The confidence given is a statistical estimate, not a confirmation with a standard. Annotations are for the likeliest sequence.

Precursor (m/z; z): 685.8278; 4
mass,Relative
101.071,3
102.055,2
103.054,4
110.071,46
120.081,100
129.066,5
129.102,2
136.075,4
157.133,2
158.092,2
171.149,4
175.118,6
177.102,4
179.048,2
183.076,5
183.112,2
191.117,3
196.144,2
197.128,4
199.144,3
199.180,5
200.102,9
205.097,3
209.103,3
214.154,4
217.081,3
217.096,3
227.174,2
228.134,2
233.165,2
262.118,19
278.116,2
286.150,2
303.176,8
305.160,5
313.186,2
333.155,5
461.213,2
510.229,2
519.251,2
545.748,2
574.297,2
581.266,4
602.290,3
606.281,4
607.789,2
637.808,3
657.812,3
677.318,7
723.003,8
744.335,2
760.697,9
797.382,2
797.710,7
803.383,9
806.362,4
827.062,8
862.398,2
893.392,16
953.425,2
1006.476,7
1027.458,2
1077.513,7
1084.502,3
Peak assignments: [(175.118, "y1 +R"), (303.176, "y2 +Q"), (519.251, "y4 +SE"), (606.281, "y5 +S"), (677.318, "y6 +A"), (806.362, "y7 +E"), (893.392, "y8 +S"), (1006.476, "y9 +I"), (1077.513, "y10 +A"), (607.789, "y11++ +H"), (862.398, "y16++"), (1027.458, "y19++ +NSE"), (723.003, "y20+++ +L"), (760.697, "y21+++ +I"), (803.383, "y22+++ +Q"), (827.062, "y23+++ +A"), (262.118, "b3 +GGF"), (333.155, "b4 +A"), (461.213, "b5 +Q"), (574.297, "b6 +I"), (158.092, "y1-NH3"), (286.150, "y2-NH3"), (305.160, "a4"), (177.102, "GF-CO internal"), (199.180, "IL-CO internal"), (200.102, "AQ internal"), (205.097, "GF internal"), (209.103, "HA internal"), (217.081, "SE internal"), (227.174, "IL internal"), (228.134, "LN internal"), (313.186, "AQI internal"), (101.071, "imm. Q"), (102.055, "imm. E"), (110.071, "imm. H"), (120.081, "imm. F")]
Putative IDs:
1. GGFAQILNSEHGDSLHAISEASSEQR: 99%
Formula: C114H178N36O43
Cleavages seen: 16 of 25
Protein's organism: Brugia malayi
Measured neutral mass: 2739.282 Da
Stretches of unproven order: G1-F3, N8-E10, H11-L15, S23-E24

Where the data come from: Sample: Brugia malayi. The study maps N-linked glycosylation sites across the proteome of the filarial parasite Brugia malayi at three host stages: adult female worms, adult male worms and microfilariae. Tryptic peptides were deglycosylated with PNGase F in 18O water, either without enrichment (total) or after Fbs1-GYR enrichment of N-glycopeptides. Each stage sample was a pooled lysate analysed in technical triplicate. Sample details: material: microfilariae; time: microfilariae; treatment: PNGase F deglycosylation in 18O water; extract: total tryptic peptides (no enrichment). The protein sample was treated with trypsin for digestion. How were the spectra acquired? On Q Exactive, using HCD.